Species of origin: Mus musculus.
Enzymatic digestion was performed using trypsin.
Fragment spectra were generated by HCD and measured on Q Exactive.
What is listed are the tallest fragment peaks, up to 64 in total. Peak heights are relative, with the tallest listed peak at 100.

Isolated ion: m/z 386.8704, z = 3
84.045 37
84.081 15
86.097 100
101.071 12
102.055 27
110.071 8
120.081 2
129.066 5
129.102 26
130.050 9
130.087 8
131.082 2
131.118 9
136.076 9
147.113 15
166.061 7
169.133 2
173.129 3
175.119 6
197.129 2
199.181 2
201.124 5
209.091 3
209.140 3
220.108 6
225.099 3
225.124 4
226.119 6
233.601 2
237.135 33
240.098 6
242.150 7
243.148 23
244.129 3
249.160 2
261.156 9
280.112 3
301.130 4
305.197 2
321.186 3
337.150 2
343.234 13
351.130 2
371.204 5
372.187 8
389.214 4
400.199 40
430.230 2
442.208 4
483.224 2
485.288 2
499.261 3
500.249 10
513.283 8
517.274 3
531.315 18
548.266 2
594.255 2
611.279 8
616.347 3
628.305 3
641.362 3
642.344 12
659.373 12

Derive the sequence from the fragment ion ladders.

Precursor: m/z 386.8704; charge: 3+; neutral mass: 1157.589 Da.

From the C-terminus, the y series, with water plus one proton (19.018) as its origin:
y1 147.113: +128.095 = K
y2 261.156: +114.043 = N
y3 389.214: +128.058 = Q
y4 517.274: +128.060 = Q
How far from the last y ion to MH+? 641.32 = unidentified residues

b series (read from the N-terminus; start 1.007, a proton):
b2 237.135: +236.128 = a gap consistent with H + V
b3 400.199: +163.064 = Y
b4 513.283: +113.084 = L/I

Joining the ladders at b 513.283 and y 517.274: 129.05 = E

Partial sequence: <236.128>YLEQQNK. Any L could be I.

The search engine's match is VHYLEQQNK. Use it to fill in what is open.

The gap of 236.128 is VH, calculated 236.127.
Its calculated mass is 1157.583 Da, and the precursor gives 1157.589.

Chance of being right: 0.99
Ions assigned: 84.045 immonium E-H2O, 84.081 immonium K-NH3, 86.097 immonium L/I, 101.071 immonium Q, 102.055 immonium E, 110.071 immonium H, 129.102 y1-H2O, 130.087 y1-NH3, 131.082 y2++, 136.076 immonium Y, 147.113 y1, 209.140 a2, 237.135 b2, 243.148 y2-H2O, 244.129 y2-NH3, 261.156 y2, 301.130 HY internal, 371.204 y3-H2O, 372.187 y3-NH3, 389.214 y3, 400.199 b3, 485.288 a4, 499.261 y4-H2O, 500.249 y4-NH3, 513.283 b4, 517.274 y4, 628.305 y5-H2O
Further peaks fit a co-eluting peptide: IQSTPVK [z=2] - 242.150 b2, 343.234 y3, 430.230 b4, 531.315 y5, 659.373 y6